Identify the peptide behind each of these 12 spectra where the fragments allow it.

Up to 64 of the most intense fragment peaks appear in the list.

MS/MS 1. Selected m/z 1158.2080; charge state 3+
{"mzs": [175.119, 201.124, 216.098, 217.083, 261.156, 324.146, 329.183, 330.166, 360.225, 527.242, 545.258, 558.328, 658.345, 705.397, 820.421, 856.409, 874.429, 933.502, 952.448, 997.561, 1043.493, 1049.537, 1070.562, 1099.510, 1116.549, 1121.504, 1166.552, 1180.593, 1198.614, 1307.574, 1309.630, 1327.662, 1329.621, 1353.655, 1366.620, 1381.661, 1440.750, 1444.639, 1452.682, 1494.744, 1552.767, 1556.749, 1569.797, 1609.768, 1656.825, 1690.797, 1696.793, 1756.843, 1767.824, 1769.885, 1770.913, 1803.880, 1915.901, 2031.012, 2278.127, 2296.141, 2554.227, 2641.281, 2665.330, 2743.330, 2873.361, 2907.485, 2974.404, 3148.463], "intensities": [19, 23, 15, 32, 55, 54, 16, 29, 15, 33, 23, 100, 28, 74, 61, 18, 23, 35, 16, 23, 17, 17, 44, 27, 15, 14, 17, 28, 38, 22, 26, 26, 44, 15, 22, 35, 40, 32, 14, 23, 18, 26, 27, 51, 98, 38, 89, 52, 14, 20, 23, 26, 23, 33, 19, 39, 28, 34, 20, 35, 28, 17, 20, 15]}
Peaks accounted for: 175.119 y1 | 324.146 b2 | 1043.493 y8 | 1307.574 b10 | 1444.639 b11 | 1452.682 y12-H2O | 1696.793 y14 | 1767.824 y15 | 2278.127 y19 | 3148.463 y26
Candidate: WHAESEQYYLHLFAPEQADLNWENPEVR via the M+1 peak (0.90)
Monoisotopic mass: 3470.5956 Da; Share of listed intensity explained: 15%; Order taken from the database: W1-H2, A3-Y9, L12-F13, P15-L20, N21-V27

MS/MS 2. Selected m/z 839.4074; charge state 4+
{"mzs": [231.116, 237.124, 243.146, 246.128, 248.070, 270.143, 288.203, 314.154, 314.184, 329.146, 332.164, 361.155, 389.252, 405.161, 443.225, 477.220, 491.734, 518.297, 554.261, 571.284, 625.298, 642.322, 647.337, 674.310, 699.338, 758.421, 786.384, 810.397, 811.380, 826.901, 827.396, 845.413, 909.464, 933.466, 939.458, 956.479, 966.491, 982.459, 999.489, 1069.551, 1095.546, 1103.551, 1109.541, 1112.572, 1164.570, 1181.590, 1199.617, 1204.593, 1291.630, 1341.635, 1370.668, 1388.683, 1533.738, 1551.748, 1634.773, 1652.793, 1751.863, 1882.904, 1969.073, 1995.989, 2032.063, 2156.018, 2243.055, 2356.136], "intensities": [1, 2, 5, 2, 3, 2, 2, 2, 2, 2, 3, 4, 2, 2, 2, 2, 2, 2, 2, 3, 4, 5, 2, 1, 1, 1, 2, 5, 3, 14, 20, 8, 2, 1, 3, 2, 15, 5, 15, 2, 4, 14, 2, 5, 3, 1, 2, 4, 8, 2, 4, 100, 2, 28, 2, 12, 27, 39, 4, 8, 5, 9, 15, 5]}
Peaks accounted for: 231.116 int. MV | 248.070 int. SC[+57.0215] | 288.203 y2 | 314.154 int. MVT-H2O | 329.146 int. AEQ | 332.164 int. MVT | 361.155 int. LSC[+57.0215] | 389.252 y3 | 405.161 int. C[+57.0215]IM | 518.297 y4 | 647.337 y5 | 699.338 b6 | 810.397 y6 | 826.901 y14 2+ | 827.396 y14 2+ isotope | 909.464 y7 | 966.491 y8 | 982.459 b9-NH3 | 1103.551 y9 | 1181.590 b11-H2O | 1204.593 y10 | 1291.630 y11 | 1370.668 y12-H2O | 1388.683 y12 | 1533.738 y13-H2O | 1551.748 y13 | 1634.773 y14-H2O | 1652.793 y14 | 1751.863 y15 | 1882.904 y16 | 1995.989 y17 | 2156.018 y18 | 2243.055 y19 | 2356.136 y20
Candidate: AK[+100.0160]AEQAGDKLSC[+57.0215]IMVTYPSTHGVYEETIR (0.50) / AKAEQAGDK[+100.0160]LSC[+57.0215]IMVTYPSTHGVYEETIR (0.35)

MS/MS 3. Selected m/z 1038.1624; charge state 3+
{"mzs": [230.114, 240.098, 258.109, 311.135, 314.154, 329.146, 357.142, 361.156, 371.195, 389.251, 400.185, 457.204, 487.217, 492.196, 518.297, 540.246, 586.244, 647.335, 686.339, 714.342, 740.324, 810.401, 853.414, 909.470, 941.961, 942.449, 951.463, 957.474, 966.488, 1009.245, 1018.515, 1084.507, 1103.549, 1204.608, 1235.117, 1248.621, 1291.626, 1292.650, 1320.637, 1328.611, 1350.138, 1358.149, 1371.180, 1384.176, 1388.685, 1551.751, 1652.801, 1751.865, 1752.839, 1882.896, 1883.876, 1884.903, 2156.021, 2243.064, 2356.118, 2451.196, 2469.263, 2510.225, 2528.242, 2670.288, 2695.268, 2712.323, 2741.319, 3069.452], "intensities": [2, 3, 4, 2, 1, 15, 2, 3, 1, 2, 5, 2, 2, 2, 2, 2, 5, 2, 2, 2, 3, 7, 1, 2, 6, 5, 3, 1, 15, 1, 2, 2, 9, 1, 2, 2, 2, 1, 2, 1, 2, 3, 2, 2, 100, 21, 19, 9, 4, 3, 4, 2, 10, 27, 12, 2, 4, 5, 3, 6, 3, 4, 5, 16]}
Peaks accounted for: 230.114 a2 | 240.098 b2-H2O | 258.109 b2 | 311.135 int. EQA-H2O | 329.146 int. EQA | 361.156 int. LSC[+57.0215] | 389.251 y3 | 457.204 b4 | 492.196 int. SC[+57.0215]IM | 518.297 y4 | 647.335 y5 | 686.339 y12-NH3 2+ | 740.324 b7-NH3 | 810.401 y6 | 853.414 b8-NH3 | 909.470 y7 | 941.961 y16 2+ | 957.474 b9 | 966.488 y8 | 1103.549 y9 | 1204.608 y10 | 1291.626 y11 | 1388.685 y12 | 1551.751 y13 | 1652.801 y14 | 1751.865 y15 | 1882.896 y16 | 2156.021 y18 | 2243.064 y19 | 2356.118 y20
Candidate: [+57.0215]-AEQAGDKLSC[+57.0215]IMVTYPSTHGVYEETIR (0.35) / AEQAGDK[+57.0215]LSC[+57.0215]IMVTYPSTHGVYEETIR (0.25) / AEQAGD[+57.0215]KLSC[+57.0215]IMVTYPSTHGVYEETIR (0.15)

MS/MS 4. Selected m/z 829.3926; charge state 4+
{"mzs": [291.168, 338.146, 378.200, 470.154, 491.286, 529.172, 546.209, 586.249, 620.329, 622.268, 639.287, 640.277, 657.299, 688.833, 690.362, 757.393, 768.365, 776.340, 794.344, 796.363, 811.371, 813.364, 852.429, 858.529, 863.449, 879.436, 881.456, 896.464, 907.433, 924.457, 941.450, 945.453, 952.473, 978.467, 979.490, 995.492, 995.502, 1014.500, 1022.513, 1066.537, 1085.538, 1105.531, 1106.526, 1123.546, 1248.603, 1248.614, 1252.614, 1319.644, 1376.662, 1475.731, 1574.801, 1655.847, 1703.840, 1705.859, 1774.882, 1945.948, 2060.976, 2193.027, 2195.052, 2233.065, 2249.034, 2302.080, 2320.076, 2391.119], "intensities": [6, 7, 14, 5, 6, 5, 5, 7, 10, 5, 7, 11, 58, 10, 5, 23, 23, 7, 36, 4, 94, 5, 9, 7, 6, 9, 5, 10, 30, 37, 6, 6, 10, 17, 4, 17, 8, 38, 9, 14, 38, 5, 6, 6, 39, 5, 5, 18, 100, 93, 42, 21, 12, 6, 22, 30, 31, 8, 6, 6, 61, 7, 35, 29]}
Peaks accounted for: 291.168 y3 | 338.146 b3 | 378.200 y4 | 491.286 y5 | 620.329 y6 | 622.268 b7-H2O | 640.277 b7 | 688.833 y13 2+ | 757.393 y7 | 794.344 b8-NH3 | 811.371 b8 | 852.429 y16 2+ | 879.436 y17-NH3 2+ | 896.464 a9 | 907.433 b9-NH3 | 924.457 b9 | 978.467 b10-NH3 | 995.492 b10 | 1014.500 y9 | 1066.537 b11 | 1085.538 y10 | 1105.531 b12-H2O | 1106.526 b12-NH3 | 1123.546 b12 | 1248.603 y11 | 1252.614 y25 2+ | 1319.644 y12 | 1376.662 y13 | 1475.731 y14 | 1574.801 y15 | 1703.840 y16 | 1774.882 y17 | 1945.948 y19 | 2060.976 y20 | 2249.034 y22 | 2302.080 y23-H2O | 2320.076 y23 | 2391.119 y24
Candidate: AHEGSTGK[+43.0058]IAAGMDGNAEVVGAYAWAHELSSGK (0.90)
Monoisotopic mass: 3313.5422 Da; Share of listed intensity explained: 80%; Order taken from the database: A1-E3, G4-G7, G15-N16, W25-A26, S31-K33

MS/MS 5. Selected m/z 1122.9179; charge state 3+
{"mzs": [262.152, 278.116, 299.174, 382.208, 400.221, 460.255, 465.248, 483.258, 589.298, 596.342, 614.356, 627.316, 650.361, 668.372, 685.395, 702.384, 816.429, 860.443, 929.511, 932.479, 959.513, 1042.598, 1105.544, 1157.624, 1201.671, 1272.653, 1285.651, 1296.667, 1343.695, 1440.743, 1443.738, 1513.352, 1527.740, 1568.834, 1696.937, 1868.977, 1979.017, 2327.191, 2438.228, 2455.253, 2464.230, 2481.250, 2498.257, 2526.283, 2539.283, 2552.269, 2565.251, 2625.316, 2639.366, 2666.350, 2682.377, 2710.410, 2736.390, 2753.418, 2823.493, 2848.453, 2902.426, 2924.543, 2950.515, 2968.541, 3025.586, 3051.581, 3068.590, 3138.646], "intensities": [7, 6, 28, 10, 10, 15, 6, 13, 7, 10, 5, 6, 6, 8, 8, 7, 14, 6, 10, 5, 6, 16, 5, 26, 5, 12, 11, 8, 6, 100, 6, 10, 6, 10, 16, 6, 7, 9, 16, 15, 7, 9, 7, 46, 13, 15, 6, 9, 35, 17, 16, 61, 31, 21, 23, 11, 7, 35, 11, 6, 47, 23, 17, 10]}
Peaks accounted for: -
Candidate: unassigned

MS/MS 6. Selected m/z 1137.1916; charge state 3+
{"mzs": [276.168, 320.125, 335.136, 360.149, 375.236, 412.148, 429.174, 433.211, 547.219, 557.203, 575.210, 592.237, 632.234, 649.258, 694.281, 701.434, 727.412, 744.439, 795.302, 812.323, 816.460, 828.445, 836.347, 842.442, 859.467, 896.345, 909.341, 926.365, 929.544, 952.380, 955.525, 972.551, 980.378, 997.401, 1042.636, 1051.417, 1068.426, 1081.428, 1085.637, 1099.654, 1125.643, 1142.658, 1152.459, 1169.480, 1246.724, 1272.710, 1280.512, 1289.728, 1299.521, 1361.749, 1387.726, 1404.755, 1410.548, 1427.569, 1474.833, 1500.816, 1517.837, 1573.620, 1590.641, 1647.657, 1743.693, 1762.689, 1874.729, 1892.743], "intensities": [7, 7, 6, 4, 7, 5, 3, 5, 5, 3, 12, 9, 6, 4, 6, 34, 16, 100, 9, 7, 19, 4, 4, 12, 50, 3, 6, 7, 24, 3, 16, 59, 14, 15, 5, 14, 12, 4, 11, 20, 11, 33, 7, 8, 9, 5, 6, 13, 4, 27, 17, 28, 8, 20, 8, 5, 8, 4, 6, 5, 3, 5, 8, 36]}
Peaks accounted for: 276.168 y2 | 320.125 int. DFG | 335.136 int. GNY | 375.236 y3 | 412.148 b5-NH3 | 429.174 b5 | 433.211 int. IDFG | 575.210 b6-NH3 | 592.237 b6 | 632.234 b7-NH3 | 649.258 b7 | 727.412 y6-NH3 | 744.439 y6 | 795.302 b8-NH3 | 812.323 b8 | 842.442 y7-NH3 | 859.467 y7 | 909.341 b9-NH3 | 926.365 b9 | 955.525 y8-NH3 | 972.551 y8 | 980.378 b10-NH3 | 997.401 b10 | 1051.417 b11-NH3 | 1085.637 y9 | 1142.658 y10 | 1152.459 b12-NH3 | 1169.480 b12 | 1272.710 y11-NH3 | 1280.512 b13-H2O | 1289.728 y11 | 1387.726 y12-NH3 | 1404.755 y12 | 1410.548 b14-NH3 | 1427.569 b14 | 1500.816 y13-NH3 | 1517.837 y13 | 1573.620 b15-NH3 | 1590.641 b15 | 1647.657 b16 | 1743.693 b17-H2O | 1874.729 b18-H2O | 1892.743 b18
Candidate: AGEGNYGYNAATEEYGNMIDFGILDPTK[+43.0058]VTR (0.90)
Monoisotopic mass: 3408.5568 Da; Share of listed intensity explained: 75%; Order taken from the database: A1-N5, A11-T12, N17-M18, P26-K28, T30-R31

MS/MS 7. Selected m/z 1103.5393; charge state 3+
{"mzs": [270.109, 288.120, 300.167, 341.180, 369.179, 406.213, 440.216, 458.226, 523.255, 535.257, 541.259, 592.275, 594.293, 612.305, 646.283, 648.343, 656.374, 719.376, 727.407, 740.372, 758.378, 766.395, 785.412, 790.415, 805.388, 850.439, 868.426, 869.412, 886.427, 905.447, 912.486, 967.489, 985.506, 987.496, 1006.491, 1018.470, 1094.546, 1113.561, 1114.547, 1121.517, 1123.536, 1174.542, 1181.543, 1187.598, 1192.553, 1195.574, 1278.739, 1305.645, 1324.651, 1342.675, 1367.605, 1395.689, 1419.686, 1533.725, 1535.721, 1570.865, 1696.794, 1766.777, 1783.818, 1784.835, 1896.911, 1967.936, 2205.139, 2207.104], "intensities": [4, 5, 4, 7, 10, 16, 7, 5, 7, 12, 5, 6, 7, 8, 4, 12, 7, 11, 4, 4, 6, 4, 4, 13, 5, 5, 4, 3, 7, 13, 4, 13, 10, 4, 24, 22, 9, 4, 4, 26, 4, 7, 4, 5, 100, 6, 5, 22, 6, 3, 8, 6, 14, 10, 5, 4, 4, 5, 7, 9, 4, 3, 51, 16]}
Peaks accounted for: 270.109 b3-H2O | 288.120 b3 | 300.167 int. GK[+43.0058]A | 369.179 b4-H2O | 406.213 y3 | 440.216 b5-H2O | 458.226 b5 | 535.257 y4 | 541.259 b6-H2O | 612.305 b7-H2O | 648.343 y5 | 719.376 y6 | 758.378 b8 | 790.415 y7 | 868.426 b9-H2O | 869.412 b9-NH3 | 886.427 b9 | 905.447 y8 | 967.489 b10-H2O | 985.506 b10 | 1006.491 y9 | 1094.546 b21 2+ | 1113.561 b11 | 1121.517 y10 | 1174.542 y11-H2O | 1192.553 y11 | 1305.645 y12 | 1324.651 b13-NH3 | 1395.689 b14-NH3 | 1419.686 y13 | 1533.725 y14 | 1696.794 y15 | 1766.777 y16-NH3 | 1783.818 y16 | 1784.835 y16 isotope | 1896.911 y17 | 1967.936 y18
Candidate: EASVATAQQVQGK[+43.0058]ALSYNNIADTDAALEC[+57.0215]VK (0.90)
Monoisotopic mass: 3307.5990 Da; Share of listed intensity explained: 67%; Order taken from the database: E1-S3, V4-A5, T6-Q8, G12-K13, C29-K31

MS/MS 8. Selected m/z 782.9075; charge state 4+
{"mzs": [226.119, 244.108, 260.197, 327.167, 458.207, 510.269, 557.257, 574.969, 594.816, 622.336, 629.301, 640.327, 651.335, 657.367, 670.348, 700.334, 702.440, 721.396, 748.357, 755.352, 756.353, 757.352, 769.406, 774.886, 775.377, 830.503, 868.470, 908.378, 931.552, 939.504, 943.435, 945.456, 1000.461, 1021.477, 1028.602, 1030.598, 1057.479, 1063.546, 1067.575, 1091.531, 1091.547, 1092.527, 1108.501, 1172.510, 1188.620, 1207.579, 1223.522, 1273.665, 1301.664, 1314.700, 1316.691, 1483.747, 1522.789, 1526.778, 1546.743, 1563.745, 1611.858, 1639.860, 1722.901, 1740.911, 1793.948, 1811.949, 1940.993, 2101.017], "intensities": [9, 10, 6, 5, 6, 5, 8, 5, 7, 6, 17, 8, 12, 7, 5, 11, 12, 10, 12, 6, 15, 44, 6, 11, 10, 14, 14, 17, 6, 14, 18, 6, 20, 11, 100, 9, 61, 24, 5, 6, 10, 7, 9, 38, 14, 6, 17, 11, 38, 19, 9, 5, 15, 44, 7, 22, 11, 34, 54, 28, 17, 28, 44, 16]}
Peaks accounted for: 226.119 int. PAG | 260.197 y2 | 327.167 int. PTQ | 557.257 int. PTQTE | 594.816 y10 2+ | 629.301 b6 | 651.335 b12 2+ | 702.440 y6 | 830.503 y7 | 931.552 y8 | 1028.602 y9 | 1091.531 b10 | 1092.527 b10 isotope | 1188.620 y10 | 1273.665 a12 | 1301.664 b12 | 1526.778 b15 | 1611.858 a16 | 1639.860 b16 | 1722.901 b17-H2O | 1740.911 b17 | 1793.948 b18-H2O | 1811.949 b18 | 1940.993 b19 | 2101.017 b20
Candidate: SLGFSHPVEHPLPAGITAEC[+57.0215]PTQTEIVLK (0.90)
Monoisotopic mass: 3127.6012 Da; Share of listed intensity explained: 51%; Order taken from the database: S1-H6, P7-H10, P11-L12, P13-G15, T24-V27, L28-K29

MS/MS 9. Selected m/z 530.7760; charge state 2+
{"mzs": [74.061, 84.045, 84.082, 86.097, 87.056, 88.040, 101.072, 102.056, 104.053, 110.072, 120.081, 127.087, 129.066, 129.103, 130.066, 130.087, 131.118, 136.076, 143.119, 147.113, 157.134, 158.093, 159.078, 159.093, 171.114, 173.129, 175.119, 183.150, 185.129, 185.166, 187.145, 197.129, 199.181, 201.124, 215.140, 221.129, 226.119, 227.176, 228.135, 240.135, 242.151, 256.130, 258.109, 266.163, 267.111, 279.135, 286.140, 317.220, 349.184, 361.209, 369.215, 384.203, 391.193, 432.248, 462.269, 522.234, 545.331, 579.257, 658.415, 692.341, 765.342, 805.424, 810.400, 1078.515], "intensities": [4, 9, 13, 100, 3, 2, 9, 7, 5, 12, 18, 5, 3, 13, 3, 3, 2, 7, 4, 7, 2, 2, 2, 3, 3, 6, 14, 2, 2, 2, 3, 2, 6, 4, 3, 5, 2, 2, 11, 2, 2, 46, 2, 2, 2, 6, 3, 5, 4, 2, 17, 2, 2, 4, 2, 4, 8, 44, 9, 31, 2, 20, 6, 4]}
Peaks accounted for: 84.045 imm(E-H2O) | 86.097 imm(L/I) | 102.056 imm(E) | 104.053 imm(M) | 129.066 a2 | 143.119 int. AV-CO | 158.093 y1-NH3 | 171.114 int. AV | 175.119 y1 | 199.181 int. LI-CO | 227.176 int. LI | 228.135 a3 | 256.130 b3 | 369.215 b4 | 391.193 y3 | 522.234 y4 | 579.257 y5 | 692.341 y6 | 805.424 y7
Candidate: [+27.9949]-GAVLIGMSER (0.65)

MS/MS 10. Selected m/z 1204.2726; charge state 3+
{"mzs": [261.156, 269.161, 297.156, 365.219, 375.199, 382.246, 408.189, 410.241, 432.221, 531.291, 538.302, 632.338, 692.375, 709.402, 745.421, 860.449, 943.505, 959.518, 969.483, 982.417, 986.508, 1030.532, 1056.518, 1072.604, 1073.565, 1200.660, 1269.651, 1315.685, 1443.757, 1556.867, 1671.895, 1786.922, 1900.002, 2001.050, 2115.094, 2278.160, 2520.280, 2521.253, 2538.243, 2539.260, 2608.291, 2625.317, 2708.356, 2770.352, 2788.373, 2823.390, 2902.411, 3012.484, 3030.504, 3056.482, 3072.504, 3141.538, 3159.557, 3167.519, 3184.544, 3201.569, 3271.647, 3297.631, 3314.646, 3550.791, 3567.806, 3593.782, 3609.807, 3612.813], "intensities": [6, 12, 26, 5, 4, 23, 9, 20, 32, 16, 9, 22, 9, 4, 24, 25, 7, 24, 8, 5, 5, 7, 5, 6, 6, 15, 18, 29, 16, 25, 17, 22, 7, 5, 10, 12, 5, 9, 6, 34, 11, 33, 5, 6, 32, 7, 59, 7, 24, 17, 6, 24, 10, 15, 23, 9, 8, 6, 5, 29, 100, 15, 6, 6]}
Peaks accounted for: 261.156 y2 | 269.161 a4 | 297.156 b4 | 375.199 y3 | 382.246 a5 | 410.241 b5 | 432.221 y4 | 531.291 y5 | 538.302 b6 | 632.338 y6 | 692.375 b7-NH3 | 709.402 b7 | 745.421 y7 | 860.449 y8 | 959.518 y9 | 969.483 b9-NH3 | 986.508 b9 | 1056.518 b10-NH3 | 1072.604 y10 | 1200.660 y11 | 1269.651 y22 2+ | 1315.685 y12 | 1556.867 y14 | 1671.895 y15 | 1786.922 y16 | 1900.002 y17 | 2001.050 y18 | 2115.094 y19 | 2278.160 y20 | 2520.280 y22-H2O | 2521.253 y22-NH3 | 2608.291 y23-NH3 | 2625.317 y23 | 2770.352 y24-H2O | 2788.373 y24 | 2902.411 y25 | 3056.482 y26-NH3 | 3184.544 y27-NH3 | 3201.569 y27 | 3297.631 y28-NH3 | 3314.646 y28
Candidate: GPAAIQK[+43.0058]NYSPYYNTIDDLKDQIVDLTVGNNK (0.90)
Monoisotopic mass: 3609.7951 Da; Share of listed intensity explained: 65%; Order taken from the database: G1-A4, P11-Y12, L19-K20, N31-K32

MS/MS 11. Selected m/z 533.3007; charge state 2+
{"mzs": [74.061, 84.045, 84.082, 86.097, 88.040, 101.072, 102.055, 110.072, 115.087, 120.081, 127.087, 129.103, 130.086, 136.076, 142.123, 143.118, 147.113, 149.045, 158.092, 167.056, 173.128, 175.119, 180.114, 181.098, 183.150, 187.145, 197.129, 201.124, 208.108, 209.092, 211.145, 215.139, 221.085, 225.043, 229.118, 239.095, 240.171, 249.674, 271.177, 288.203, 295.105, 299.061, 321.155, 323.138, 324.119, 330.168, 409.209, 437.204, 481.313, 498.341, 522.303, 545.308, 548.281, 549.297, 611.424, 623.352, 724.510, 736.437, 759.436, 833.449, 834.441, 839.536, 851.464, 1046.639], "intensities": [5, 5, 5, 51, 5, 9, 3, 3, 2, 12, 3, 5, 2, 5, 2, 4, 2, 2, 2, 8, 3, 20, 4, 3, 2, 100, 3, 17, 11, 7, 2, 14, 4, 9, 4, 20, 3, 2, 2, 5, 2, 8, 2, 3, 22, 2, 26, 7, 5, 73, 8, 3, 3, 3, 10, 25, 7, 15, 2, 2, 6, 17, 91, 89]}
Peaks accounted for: 74.061 a1 | 86.097 imm(L/I) | 136.076 imm(Y) | 158.092 y1-NH3 | 175.119 y1 | 187.145 a2 | 197.129 b2-H2O | 201.124 int. LN[+0.9840]-CO | 215.139 b2 | 229.118 int. LN[+0.9840] | 321.155 y2-NH3 | 330.168 b3 | 522.303 y4 | 623.352 y5 | 736.437 y6 | 833.449 y7-H2O | 834.441 y7-NH3 | 851.464 y7
Candidate: TLN[+0.9840]LTALYR (0.98)
Monoisotopic mass: 1064.5866 Da; Share of listed intensity explained: 47%; Order taken from the database: T1-L2, A6-Y8

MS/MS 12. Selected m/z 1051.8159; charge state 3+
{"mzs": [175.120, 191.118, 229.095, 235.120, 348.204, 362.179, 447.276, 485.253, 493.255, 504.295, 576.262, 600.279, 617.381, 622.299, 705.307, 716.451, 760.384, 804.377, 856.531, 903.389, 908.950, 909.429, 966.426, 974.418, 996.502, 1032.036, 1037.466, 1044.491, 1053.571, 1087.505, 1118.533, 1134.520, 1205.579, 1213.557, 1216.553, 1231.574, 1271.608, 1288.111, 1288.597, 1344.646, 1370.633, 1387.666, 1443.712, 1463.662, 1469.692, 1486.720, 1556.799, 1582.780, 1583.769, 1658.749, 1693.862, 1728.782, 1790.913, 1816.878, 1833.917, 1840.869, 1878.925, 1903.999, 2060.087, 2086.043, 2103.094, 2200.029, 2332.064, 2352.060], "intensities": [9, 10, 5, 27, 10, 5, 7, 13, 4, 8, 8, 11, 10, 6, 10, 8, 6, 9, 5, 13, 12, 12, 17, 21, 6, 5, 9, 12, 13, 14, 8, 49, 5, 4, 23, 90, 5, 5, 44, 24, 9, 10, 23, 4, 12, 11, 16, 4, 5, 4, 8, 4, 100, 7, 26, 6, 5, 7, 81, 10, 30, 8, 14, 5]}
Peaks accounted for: 191.118 a2 | 576.262 y5 | 705.307 y6 | 804.377 y7 | 1037.466 b22-H2O 2+ | 1044.491 y10-NH3 | 1118.533 y11 | 1205.579 y12 | 1463.662 y14 | 1728.782 y17 | 2200.029 y22
Candidate: AFGGGADFVMLGGMLAGHEESGGTVVEENGEK via the M+1 peak (0.90)
Monoisotopic mass: 3151.4227 Da; Share of listed intensity explained: 9%; Order taken from the database: A1-M10, L11-L15, A16-H18, G22-V25, E28-K32

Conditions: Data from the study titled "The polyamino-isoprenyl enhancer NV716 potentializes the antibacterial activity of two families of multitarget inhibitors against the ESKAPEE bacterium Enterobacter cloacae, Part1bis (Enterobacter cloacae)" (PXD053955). The sample comes from Enterobacter cloacae. Protein cleavage by trypsin. Instrument used: Q Exactive Plus. Where isotope peaks gave a fragment's charge, it was converted to its singly charged m/z.